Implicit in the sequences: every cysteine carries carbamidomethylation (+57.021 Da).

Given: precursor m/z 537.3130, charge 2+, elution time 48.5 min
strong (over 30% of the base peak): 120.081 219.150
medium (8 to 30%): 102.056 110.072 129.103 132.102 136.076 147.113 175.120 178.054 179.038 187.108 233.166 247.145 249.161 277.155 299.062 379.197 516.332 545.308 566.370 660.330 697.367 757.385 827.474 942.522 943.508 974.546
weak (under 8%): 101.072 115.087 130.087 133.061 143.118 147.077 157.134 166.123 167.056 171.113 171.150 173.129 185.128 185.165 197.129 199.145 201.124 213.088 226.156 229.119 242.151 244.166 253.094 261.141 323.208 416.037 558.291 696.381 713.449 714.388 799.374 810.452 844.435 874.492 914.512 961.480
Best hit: VFLRPGTGNI (high, 99%)
Modified residues: none
Monoisotopic mass: 1072.6029 Da
Explained intensity: 37%
Cleavages seen: 5 of 9
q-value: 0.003
Precursor neutral mass: 1072.611 Da
Order taken from the database: P5-N9
Explained peaks: 120.081 (Imm-F), 132.102 (y1), 219.150 (a2), 229.119 (y2-NH3), 247.145 (b2), 516.332 (b4), 558.291 (y6), 696.381 (y7-H2O), 697.367 (y7-NH3), 714.388 (y7), 827.474 (y8), 942.522 (b9), 974.546 (y9)

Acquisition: Digest: trypsin. Instrument and fragmentation method: Q Exactive, HCD.